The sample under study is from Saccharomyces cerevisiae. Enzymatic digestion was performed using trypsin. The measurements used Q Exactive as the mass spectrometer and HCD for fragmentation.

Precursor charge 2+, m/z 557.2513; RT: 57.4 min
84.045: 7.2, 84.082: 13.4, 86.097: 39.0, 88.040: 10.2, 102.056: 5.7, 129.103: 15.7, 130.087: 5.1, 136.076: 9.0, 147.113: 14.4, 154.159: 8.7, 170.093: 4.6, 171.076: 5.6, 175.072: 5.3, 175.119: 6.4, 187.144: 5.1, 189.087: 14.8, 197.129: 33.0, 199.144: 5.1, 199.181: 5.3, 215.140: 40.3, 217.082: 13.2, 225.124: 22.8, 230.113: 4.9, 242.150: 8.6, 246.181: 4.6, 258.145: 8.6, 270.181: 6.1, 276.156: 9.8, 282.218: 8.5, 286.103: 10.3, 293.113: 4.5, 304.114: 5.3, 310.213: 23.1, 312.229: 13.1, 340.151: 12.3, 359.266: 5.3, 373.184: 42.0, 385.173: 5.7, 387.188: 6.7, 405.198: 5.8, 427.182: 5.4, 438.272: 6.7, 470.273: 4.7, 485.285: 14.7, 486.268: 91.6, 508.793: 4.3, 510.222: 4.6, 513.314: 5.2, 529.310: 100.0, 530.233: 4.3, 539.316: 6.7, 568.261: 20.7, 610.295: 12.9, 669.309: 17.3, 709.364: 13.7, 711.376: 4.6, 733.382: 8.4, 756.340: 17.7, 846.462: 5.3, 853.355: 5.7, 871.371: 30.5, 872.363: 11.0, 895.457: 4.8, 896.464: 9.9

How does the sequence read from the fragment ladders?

A neutral mass of 1112.488 Da follows from the precursor at m/z 557.2513 with charge 2+.

y ladder, starting at 19.018 for water plus a proton, read from the C-terminus:
y1 147.113: +128.095 = K
y2 276.156: +129.043 = E
y3 405.198: +129.042 = E
y4 568.261: +163.063 = Y
y5 669.309: +101.048 = T
y6 756.340: +87.031 = S
y7 871.371: +115.031 = D
From the final y ion to the whole peptide (MH+): 242.12 = possibly E + L/I, or K + N

Combined: [242.12]DSTYEEK. These steps give only the mass of each gap.

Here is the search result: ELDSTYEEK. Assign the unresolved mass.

- EL: calculated 242.127, observed 242.12
The peptide's calculated mass is 1112.487 Da.

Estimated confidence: near certain
Interpreted peaks: E-H2O immonium (84.05) | K-NH3 immonium (84.08) | L/I immonium (86.10) | D immonium (88.04) | a1 (102.06) | y1-H2O (129.10) | y1-NH3 (130.09) | Y immonium (136.08) | y1 (147.11) | a2 (215.14) | b2-H2O (225.12) | y2-H2O (258.15) | y2 (276.16) | b3-H2O (340.15) | y3-H2O (387.19) | y3 (405.20) | b4-H2O (427.18) | y4 (568.26) | y5 (669.31) | y6 (756.34) | y7-H2O (853.36) | y7 (871.37)
Likely also present: SESVVYQGSR [z=2] - y1 (175.12) | b2 (217.08) | b3 (304.11) | y5 (610.30) | y6 (709.36) | y8 (895.46)